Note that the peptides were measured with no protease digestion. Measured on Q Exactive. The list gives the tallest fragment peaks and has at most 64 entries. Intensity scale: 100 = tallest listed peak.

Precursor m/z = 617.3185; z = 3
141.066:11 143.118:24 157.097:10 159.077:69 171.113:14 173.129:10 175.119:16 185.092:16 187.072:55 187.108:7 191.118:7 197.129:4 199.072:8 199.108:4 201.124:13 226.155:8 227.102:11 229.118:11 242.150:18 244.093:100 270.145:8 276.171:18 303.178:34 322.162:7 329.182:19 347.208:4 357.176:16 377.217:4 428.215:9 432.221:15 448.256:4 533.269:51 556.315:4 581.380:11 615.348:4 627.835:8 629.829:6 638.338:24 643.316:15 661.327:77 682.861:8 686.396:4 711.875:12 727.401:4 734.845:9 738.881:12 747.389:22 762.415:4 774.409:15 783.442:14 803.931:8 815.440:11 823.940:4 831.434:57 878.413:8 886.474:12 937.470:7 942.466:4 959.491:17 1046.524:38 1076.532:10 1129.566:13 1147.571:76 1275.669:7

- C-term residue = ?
  Arginine (R)

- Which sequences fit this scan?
  DAGLAFKTSQGLQTEQR
Conf.: secure

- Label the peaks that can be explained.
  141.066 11 unassigned
143.118 24 int GL-28
157.097 10 unassigned
159.077 69 a2
171.113 14 int GL
173.129 10 unassigned
175.119 16 y1
185.092 16 unassigned
187.072 55 b2
187.108 7 unassigned
191.118 7 unassigned
197.129 4 unassigned
199.072 8 unassigned
199.108 4 unassigned
201.124 13 unassigned
226.155 8 unassigned
227.102 11 unassigned
229.118 11 unassigned
242.150 18 int LQ
244.093 100 b3
270.145 8 unassigned
276.171 18 int FK
303.178 34 y2
322.162 7 y5-18(2+)
329.182 19 a4
347.208 4 int AFK
357.176 16 b4
377.217 4 int FKT
428.215 9 b5
432.221 15 y3
448.256 4 int AFKT
533.269 51 y4
556.315 4 unassigned
581.380 11 unassigned
615.348 4 unassigned
627.835 8 unassigned
629.829 6 y11-17(2+)
638.338 24 y11(2+)
643.316 15 y5-18
661.327 77 y5
682.861 8 unassigned
686.396 4 unassigned
711.875 12 y12(2+)
727.401 4 unassigned
734.845 9 unassigned
738.881 12 y13-17(2+)
747.389 22 y13(2+)
762.415 4 unassigned
774.409 15 y6
783.442 14 unassigned
803.931 8 y14(2+)
815.440 11 unassigned
823.940 4 unassigned
831.434 57 y7
878.413 8 unassigned
886.474 12 unassigned
937.470 7 unassigned
942.466 4 y8-17
959.491 17 y8
1046.524 38 y9
1076.532 10 b11
1129.566 13 y10-18
1147.571 76 y10
1275.669 7 y11

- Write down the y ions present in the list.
  y1, y2, y3, y4, y5, y6, y7, y8, y9, y10, y11, y12, y13 and y14.